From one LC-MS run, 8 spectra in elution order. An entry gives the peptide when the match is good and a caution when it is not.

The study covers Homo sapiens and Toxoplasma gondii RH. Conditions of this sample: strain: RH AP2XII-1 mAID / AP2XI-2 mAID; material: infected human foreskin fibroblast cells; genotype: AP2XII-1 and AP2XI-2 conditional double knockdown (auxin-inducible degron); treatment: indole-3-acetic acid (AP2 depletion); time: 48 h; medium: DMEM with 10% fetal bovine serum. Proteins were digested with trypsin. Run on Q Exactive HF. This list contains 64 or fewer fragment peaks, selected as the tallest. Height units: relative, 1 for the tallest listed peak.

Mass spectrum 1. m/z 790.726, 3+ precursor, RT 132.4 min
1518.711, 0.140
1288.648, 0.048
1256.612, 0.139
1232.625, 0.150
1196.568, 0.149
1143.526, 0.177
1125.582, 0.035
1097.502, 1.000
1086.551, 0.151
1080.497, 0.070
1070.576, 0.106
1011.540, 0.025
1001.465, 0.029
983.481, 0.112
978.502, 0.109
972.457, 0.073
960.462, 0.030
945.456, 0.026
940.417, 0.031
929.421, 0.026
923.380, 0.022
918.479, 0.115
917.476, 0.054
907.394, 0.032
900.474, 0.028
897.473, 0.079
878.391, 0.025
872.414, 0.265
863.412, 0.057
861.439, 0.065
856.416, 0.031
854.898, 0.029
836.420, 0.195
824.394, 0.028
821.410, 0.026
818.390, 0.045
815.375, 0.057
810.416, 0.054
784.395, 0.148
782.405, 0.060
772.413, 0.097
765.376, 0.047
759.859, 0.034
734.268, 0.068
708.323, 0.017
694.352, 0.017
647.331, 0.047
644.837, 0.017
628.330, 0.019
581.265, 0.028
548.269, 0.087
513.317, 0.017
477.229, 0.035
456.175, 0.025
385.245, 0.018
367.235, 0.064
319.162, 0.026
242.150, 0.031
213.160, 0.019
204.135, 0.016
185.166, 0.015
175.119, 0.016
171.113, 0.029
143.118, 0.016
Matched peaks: y2 at 204.14 | y3 at 319.16 | y5 at 477.23 | y6 at 548.27 | y7 at 647.33 | y8 at 784.40 | y9 at 897.47 | y11 at 1125.58 | y12 at 1288.65 | y12++ at 644.84 | y14 at 1518.71 | y14++ at 759.86 | y16++ at 872.41 | b2 at 171.11 | b3 at 242.15 | y15-NH3++ at 815.38 | y16-H2O++ at 863.41 | a2 at 143.12 | internal-PQDD at 456.18 | internal-PQDDYD at 734.27
Leading candidate: AVAAGLGSPQDDYDIIHVAGTN[Deamidated]GK
Confidence in the match: very high

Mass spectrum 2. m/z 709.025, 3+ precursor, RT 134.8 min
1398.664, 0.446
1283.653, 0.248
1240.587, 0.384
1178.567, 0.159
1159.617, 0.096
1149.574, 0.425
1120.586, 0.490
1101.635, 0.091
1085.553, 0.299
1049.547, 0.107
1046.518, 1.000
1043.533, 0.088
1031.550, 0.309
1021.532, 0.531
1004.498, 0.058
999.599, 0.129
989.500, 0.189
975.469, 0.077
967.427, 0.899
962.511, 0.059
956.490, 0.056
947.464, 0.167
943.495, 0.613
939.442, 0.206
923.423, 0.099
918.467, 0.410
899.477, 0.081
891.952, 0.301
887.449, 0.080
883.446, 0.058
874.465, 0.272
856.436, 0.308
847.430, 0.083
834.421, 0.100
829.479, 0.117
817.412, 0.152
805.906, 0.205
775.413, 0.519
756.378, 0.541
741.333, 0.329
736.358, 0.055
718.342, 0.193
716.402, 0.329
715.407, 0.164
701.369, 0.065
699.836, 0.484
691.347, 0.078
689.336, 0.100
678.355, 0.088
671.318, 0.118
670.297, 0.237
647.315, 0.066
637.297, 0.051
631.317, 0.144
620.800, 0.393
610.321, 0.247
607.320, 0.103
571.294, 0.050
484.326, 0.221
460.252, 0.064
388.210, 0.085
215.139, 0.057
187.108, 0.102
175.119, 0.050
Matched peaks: y1 at 175.12 | y4 at 484.33 | y7 at 874.47 | y8 at 989.50 | y9 at 1046.52 | y10 at 1240.59 | y10++ at 620.80 | y11++ at 671.32 | y12 at 1398.66 | y12++ at 699.84 | y13++ at 756.38 | y14++ at 805.91 | y15++ at 856.44 | y16++ at 891.95 | y15-H2O++ at 847.43 | y16-NH3++ at 883.45 | y17-NH3++ at 947.46 | a2 at 187.11
Leading candidate: DVQATVIGTH[Carbamidomethyl]GDC[Carbamidomethyl]MVPLVR
Confidence in the match: moderate

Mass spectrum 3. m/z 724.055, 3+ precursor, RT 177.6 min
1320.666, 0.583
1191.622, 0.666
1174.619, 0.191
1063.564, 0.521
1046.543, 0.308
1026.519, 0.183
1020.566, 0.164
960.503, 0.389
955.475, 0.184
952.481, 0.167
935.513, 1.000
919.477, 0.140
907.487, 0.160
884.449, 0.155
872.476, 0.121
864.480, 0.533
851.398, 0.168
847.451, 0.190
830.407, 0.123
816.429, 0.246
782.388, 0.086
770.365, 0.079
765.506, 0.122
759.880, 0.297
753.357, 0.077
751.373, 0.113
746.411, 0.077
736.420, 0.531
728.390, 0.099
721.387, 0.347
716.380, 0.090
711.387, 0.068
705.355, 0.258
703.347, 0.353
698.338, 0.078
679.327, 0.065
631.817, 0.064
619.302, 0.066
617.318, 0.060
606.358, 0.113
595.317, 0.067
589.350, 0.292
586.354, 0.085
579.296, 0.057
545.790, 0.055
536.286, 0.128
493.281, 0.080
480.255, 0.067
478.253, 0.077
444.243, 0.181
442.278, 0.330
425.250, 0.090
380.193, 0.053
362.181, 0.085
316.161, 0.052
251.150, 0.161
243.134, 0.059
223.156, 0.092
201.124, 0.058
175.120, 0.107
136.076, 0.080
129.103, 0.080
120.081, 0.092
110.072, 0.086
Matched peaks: y1 at 175.12 | y4 at 442.28 | y5 at 589.35 | y6 at 736.42 | y7 at 864.48 | y8 at 935.51 | y9 at 1063.56 | y10 at 1191.62 | y11 at 1320.67 | y13++ at 782.39 | b2 at 251.15 | b3 at 380.19 | b4 at 493.28 | b5 at 606.36 | b6 at 721.39 | b7++ at 425.25 | y7-NH3 at 847.45 | y9-NH3 at 1046.54 | y10-NH3 at 1174.62 | y12-NH3++ at 716.38 | b3-H2O at 362.18 | b8-H2O at 960.50 | a2 at 223.16 | internal-LE at 243.13 | imm H at 110.07 | imm F at 120.08
Leading candidate: HLELLDKEQQAQFFPGLR via the M+1 peak
Confidence in the match: very high

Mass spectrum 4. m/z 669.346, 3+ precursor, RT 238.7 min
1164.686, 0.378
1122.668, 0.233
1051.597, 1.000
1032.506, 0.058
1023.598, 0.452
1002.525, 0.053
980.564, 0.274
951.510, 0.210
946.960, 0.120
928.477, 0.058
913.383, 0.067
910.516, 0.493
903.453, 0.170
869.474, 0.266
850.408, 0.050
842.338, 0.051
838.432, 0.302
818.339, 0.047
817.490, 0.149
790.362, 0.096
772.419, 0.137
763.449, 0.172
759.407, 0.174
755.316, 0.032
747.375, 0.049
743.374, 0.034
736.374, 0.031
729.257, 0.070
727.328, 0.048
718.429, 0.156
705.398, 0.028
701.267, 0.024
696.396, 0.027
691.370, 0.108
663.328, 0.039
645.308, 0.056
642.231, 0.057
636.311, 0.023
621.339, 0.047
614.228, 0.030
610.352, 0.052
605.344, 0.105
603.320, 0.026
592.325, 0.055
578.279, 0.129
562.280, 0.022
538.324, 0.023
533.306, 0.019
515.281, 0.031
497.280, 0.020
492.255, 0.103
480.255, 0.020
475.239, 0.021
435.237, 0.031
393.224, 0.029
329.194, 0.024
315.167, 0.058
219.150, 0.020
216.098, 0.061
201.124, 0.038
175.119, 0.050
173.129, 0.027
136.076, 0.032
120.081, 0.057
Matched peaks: y1 at 175.12 | y3 at 329.19 | y4 at 492.26 | y5 at 605.34 | y6 at 718.43 | y7 at 817.49 | y8 at 980.56 | y9 at 1051.60 | y10 at 1164.69 | y16++ at 903.45 | y17++ at 946.96 | b2 at 201.12 | b4 at 315.17 | b8 at 842.34 | y4-NH3 at 475.24 | a2 at 173.13 | precursor-H2O+++ at 663.33 | imm Y at 136.08
Leading candidate: LSGGGDW[Dioxidation]HIAYVLLYGPR
Confidence in the match: high

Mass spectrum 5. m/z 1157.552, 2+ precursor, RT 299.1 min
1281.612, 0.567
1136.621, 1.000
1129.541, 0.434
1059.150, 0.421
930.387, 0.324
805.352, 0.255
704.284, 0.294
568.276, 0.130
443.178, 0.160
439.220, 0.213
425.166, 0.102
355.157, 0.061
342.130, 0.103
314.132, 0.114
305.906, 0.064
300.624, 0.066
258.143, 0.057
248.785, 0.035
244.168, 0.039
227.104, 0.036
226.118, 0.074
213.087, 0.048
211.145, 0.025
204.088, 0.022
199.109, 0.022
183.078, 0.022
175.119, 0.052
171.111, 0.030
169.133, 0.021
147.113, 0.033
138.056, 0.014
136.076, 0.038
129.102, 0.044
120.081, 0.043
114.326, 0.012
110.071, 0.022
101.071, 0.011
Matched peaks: y1 at 147.11 | y3 at 439.22 | y10 at 1281.61 | b2 at 199.11 | b3 at 314.13 | b4 at 443.18 | b7 at 805.35 | y1-H2O at 129.10 | y2-H2O at 258.14 | b4-H2O at 425.17 | a2 at 171.11 | internal-PDE at 342.13 | imm Q at 101.07 | imm Y at 136.08
Leading candidate: TPDEYQAIIDAEWDIIYEK via the M+2 peak
Confidence in the match: moderate
Alternatives: TPDEYQ[Deamidated]AIIDAEWDIIYEK via the M+1 peak (very low)
The 1 Da shift has two readings: isotope or deamidation.

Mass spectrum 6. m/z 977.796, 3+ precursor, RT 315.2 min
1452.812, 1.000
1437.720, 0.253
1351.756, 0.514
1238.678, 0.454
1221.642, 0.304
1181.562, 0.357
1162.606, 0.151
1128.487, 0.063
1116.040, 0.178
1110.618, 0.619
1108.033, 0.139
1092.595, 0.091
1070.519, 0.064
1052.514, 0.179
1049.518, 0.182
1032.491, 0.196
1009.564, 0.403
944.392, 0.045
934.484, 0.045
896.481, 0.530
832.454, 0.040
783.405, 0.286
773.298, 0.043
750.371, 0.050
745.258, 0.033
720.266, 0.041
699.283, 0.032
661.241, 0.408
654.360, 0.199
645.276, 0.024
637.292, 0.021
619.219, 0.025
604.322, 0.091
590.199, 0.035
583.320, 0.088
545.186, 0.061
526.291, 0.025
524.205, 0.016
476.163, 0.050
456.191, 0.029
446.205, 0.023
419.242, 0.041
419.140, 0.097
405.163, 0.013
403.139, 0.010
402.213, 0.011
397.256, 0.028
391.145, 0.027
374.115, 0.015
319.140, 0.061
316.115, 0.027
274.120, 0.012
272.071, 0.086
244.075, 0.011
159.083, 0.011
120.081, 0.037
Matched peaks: y3 at 397.26 | y4 at 526.29 | y5 at 583.32 | y6 at 654.36 | y7 at 783.41 | y8 at 896.48 | y9 at 1009.56 | y10 at 1110.62 | y11 at 1238.68 | y12 at 1351.76 | y13 at 1452.81 | b2 at 272.07 | b3 at 419.14 | b4 at 476.16 | b5 at 590.20 | b6 at 661.24 | y10-H2O at 1092.60 | y11-NH3 at 1221.64 | y15-NH3++ at 832.45 | y22-H2O++ at 1162.61 | b7-NH3 at 745.26 | a2 at 244.08 | a3 at 391.15 | internal-EGE at 316.12 | internal-FGN at 319.14 | internal-TSSE at 405.16 | imm F at 120.08
Leading candidate: C[Carbamidomethyl]Q[Ammonia-loss]FGNATSSEGEEVTLQTLLEAGEHLK
Confidence in the match: moderate

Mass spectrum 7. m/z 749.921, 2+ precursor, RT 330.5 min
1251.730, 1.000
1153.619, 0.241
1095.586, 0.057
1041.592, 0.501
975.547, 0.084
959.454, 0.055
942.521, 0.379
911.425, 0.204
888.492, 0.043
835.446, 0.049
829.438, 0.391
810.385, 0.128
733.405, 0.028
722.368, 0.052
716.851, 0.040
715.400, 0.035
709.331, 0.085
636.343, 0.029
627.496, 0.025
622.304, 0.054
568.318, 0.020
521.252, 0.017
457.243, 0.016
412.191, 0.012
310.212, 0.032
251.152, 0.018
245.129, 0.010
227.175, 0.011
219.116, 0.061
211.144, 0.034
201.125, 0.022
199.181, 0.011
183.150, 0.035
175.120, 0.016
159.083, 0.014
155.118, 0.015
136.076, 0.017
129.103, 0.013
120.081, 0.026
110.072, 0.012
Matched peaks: y1 at 175.12 | y4 at 568.32 | y5 at 715.40 | y7 at 829.44 | y8 at 942.52 | y9 at 1041.59 | y11 at 1251.73 | b4 at 457.24 | a2 at 219.12 | internal-PI-CO at 183.15 | internal-PI at 211.14 | internal-VPI at 310.21 | imm F at 120.08
Leading candidate: M[Oxidation]VPIVLGGFFVFR via the M+1 peak
Confidence in the match: very high

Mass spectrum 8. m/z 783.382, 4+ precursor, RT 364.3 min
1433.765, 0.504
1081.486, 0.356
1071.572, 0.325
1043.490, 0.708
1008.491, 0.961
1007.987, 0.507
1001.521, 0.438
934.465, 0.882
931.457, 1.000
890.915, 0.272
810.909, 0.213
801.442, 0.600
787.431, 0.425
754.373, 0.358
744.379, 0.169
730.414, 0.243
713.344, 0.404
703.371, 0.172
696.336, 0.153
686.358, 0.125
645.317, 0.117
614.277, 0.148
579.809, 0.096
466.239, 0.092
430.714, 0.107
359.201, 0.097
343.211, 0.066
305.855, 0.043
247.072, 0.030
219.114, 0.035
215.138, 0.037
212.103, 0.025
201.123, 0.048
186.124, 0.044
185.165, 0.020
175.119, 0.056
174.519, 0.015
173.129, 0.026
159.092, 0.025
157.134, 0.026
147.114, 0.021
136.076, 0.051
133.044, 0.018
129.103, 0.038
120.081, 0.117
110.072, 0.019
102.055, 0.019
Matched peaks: y1 at 175.12 | y3 at 359.20 | y7 at 787.43 | y9 at 1071.57 | y10++ at 579.81 | y13++ at 754.37 | y14++ at 810.91 | y15++ at 890.92 | y17++ at 1007.99 | y18++ at 1043.49 | b6 at 614.28 | b7 at 713.34 | b9 at 931.46 | internal-FA at 219.11 | imm E at 102.06 | imm H at 110.07 | imm F at 120.08 | imm C(cam) at 133.04 | imm Y at 136.08 | y17++ isotope at 1008.49
Leading candidate: TPTEANVFAIAFSC[Carbamidomethyl]LYDASHFSVNKPSR via the M+1 peak
Confidence in the match: high